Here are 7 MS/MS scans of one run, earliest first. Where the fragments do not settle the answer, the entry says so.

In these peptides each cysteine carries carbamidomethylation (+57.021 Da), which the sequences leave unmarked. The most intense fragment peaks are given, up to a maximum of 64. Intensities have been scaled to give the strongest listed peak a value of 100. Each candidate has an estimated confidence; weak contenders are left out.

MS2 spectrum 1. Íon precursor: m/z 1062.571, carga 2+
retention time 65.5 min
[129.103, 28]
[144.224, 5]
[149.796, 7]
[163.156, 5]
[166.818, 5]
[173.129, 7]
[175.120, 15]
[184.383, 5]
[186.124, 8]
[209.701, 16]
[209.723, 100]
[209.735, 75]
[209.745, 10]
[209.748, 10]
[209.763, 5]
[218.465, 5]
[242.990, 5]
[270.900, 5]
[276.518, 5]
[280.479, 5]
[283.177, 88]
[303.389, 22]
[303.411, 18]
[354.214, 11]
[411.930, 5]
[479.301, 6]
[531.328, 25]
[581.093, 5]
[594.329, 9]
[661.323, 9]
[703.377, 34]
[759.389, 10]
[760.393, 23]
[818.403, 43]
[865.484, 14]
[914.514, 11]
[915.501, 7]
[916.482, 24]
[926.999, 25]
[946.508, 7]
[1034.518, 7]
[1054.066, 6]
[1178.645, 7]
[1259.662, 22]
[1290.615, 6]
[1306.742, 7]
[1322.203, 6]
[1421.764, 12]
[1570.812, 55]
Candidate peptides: {"SLAPGKPVDAEIKN(deam)GDKVER": "90%"}
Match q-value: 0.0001
Peak labels:
y1 175.120
y4 531.328
y6 703.377
y7 818.403
y11 1259.662
y14 1570.812
y17 2+ 926.999
b9 865.484
b12 1178.645
b13 1306.742
b14 1421.764
a2 173.129
precursor-NH3 2+ 1054.066
internal PGK 283.177
internal APGK 354.214
internal PGKPV 479.301
internal PGKPVD 594.329

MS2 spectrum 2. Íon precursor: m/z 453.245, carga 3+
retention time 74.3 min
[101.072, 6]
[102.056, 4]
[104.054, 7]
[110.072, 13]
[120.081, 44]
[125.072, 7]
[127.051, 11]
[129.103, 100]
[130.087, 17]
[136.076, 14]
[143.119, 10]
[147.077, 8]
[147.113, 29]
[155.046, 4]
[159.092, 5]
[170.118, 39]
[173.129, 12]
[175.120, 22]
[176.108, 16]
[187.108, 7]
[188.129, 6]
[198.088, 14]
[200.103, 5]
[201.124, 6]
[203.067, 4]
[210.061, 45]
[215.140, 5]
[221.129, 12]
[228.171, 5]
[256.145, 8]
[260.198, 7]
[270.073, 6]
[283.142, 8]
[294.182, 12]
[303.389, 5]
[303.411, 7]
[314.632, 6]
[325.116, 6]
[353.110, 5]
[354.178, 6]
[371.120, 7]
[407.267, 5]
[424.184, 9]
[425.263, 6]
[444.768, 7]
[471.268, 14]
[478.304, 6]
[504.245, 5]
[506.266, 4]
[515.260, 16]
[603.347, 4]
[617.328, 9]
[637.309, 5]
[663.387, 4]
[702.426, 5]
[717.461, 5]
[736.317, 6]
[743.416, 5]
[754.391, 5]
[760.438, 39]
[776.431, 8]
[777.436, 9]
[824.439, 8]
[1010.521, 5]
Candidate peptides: {"D(-h2o)GDTVKPGQALFK": "70%", "DGD(-h2o)TVKPGQALFK": "15%"}
Peak labels for the first candidate:
y1 147.113
y2 294.182
y3 407.267
y4 478.304
y6 663.387
y7 760.438
y8 2+ 444.768
b2 155.046
b3 270.073
b4 371.120
y1-H2O 129.103
y1-NH3 130.087
y7-NH3 743.416
b4-H2O 353.110
a2 127.051
internal PGQ 283.142
internal PGQA 354.178
imm Q 101.072
imm F 120.081

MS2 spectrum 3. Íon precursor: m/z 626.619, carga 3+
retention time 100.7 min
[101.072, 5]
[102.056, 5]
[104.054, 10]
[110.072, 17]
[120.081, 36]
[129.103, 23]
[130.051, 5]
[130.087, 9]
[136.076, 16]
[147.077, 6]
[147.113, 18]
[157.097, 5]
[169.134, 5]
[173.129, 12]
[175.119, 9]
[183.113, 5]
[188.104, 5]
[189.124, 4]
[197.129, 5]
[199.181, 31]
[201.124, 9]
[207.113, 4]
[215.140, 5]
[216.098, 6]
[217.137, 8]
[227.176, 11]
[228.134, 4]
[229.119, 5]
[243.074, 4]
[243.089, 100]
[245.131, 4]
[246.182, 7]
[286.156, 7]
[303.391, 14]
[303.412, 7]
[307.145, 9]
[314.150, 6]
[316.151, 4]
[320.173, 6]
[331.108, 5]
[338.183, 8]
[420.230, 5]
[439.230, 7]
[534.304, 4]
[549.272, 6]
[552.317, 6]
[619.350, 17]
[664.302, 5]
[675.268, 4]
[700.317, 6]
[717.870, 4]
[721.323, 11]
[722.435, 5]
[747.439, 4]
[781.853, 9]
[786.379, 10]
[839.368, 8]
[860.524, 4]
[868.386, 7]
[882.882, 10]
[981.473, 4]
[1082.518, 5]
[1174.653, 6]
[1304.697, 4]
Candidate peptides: unassigned

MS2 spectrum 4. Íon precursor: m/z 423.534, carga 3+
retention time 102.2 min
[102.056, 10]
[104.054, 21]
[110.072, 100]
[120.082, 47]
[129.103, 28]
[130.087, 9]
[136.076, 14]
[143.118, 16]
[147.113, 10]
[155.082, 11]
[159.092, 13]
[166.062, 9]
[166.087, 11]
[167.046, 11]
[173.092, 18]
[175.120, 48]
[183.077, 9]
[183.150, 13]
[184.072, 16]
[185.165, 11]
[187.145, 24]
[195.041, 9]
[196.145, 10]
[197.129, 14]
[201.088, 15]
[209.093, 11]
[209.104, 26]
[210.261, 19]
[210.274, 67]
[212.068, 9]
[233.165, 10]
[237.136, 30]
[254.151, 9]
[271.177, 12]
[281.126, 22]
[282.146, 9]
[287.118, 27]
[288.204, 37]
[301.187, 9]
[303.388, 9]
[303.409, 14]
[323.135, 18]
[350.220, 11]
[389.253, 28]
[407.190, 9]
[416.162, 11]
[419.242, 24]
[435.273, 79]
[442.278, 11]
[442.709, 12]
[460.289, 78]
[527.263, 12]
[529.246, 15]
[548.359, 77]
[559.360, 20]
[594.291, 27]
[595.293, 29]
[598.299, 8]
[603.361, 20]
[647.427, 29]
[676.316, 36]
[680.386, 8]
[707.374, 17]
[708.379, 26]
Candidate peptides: {"NNGVAHFLEHM": "95%"}
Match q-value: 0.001
Peak labels:
y2 287.118
y3 416.162
y4 529.246
y5 676.316
y6 2+ 407.190
y7 2+ 442.709
b2-NH3 212.068
internal HFLE 527.263
imm E 102.056
imm M 104.054
imm H 110.072
imm F 120.082

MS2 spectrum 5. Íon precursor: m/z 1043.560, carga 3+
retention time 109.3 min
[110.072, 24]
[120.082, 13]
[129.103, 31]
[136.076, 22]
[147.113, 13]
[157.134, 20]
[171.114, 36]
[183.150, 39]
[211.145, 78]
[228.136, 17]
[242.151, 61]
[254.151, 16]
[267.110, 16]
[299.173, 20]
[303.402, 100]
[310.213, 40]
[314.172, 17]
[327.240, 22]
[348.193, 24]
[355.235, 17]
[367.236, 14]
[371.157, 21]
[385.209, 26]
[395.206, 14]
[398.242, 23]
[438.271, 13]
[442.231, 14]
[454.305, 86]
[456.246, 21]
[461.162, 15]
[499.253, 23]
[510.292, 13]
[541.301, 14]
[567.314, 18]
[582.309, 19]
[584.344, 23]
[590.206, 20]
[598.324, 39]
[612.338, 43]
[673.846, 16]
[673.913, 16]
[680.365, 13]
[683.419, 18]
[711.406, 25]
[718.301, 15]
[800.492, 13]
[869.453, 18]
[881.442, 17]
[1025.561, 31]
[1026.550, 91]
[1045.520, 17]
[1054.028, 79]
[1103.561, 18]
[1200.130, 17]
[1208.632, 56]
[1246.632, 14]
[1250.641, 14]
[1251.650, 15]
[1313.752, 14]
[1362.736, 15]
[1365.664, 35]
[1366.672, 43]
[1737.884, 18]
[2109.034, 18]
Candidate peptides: {"VAAIEAGVPIVPGTDGPVTTKEEALEFCKK via the M+2 peak": "90%"}
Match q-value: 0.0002
Peak labels:
y1 147.113
y4 582.309
y19 2+ 1054.028
y20 2+ 1103.561
b2 171.114
b3 242.151
b4 355.235
b7 612.338
b8 711.406
y1-H2O 129.103
y19-NH3 2+ 1045.520
a4 327.240
a7 584.344
internal AGV 228.136
internal GVP 254.151
internal VPI 310.213
internal AIE 314.172
internal GVPI 367.236
internal PGTD 371.157
internal AAIE 385.209
imm F 120.082

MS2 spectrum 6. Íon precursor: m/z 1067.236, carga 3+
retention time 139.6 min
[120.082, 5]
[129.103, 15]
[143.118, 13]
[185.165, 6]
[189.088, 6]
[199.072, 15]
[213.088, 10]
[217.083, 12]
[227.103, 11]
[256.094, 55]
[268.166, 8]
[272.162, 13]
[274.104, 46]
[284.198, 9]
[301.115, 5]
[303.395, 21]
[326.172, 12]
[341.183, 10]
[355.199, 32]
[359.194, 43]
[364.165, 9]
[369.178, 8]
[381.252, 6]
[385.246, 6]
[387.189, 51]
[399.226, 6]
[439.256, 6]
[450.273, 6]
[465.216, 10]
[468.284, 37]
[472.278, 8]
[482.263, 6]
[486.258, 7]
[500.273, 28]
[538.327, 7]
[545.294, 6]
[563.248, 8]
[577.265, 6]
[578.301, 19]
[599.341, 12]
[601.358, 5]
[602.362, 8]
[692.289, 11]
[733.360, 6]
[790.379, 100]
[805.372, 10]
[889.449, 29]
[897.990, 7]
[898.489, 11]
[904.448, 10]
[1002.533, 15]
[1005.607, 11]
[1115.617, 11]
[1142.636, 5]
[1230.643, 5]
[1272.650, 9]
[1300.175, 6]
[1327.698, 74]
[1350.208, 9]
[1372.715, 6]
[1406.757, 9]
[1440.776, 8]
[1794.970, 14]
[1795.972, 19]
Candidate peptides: {"DTGILVDGQYVEIPEKIPDIIVPDLTGCK via the M+2 peak": "99%"}
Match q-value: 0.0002
Peak labels:
y3 364.165
y4 465.216
y5 578.301
y7 790.379
y8 889.449
y9 1002.533
y10 1115.617
y11 1230.643
y12 1327.698
y13 1440.776
y16 1794.970
y16 2+ 897.990
y23 2+ 1300.175
b2 217.083
b3 274.104
b4 387.189
b5 500.273
b6 599.341
y1-H2O 129.103
b2-H2O 199.072
b3-H2O 256.094
b4-H2O 369.178
b5-H2O 482.263
a2 189.088
a4 359.194
a5 472.278
internal PD 213.088
internal PE 227.103
internal TGI 272.162
internal GIL 284.198
internal DGQ 301.115
internal IPD 326.172
internal PEK 355.199
internal TGIL 385.246
internal VEIP 439.256
internal IPEK 468.284
internal PDIIV 538.327
y16 2+ 13C 898.489
y16 13C 1795.972

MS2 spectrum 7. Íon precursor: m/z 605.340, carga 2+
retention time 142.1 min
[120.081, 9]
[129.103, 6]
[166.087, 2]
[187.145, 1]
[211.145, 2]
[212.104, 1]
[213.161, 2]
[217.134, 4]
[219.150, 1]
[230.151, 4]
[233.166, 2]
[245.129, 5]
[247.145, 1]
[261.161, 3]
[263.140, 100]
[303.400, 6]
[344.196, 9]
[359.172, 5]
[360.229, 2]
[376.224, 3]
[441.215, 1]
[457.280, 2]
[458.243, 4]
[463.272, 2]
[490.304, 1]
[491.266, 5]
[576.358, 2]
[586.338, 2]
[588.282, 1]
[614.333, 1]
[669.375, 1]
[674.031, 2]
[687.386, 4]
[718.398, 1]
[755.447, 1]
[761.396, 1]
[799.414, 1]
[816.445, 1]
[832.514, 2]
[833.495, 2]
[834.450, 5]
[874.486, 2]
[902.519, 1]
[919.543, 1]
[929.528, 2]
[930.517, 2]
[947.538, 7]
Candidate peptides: {"TKNPFVFLPF": "99%"}
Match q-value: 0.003
Peak labels:
y1 166.087
y2 263.140
y3 376.224
b2 230.151
b3 344.196
b6 687.386
b7 834.450
b8 947.538
y2-H2O 245.129
b6-H2O 669.375
b7-H2O 816.445
b8-H2O 929.528
b8-NH3 930.517
a8 919.543
internal LP 211.145
internal NP 212.104
internal FV-CO 219.150
internal FL-CO 233.166
internal FV 247.145
internal FL 261.161
internal NPF 359.172
internal VFL 360.229
internal VFLP 457.280
internal NPFV 458.243
internal PFVF 491.266
imm F 120.081

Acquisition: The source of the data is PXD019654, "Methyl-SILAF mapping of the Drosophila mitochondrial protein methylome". The sample is from Drosophila melanogaster. Digestion of the proteins employed trypsin. Spectra were acquired by HCD fragmentation.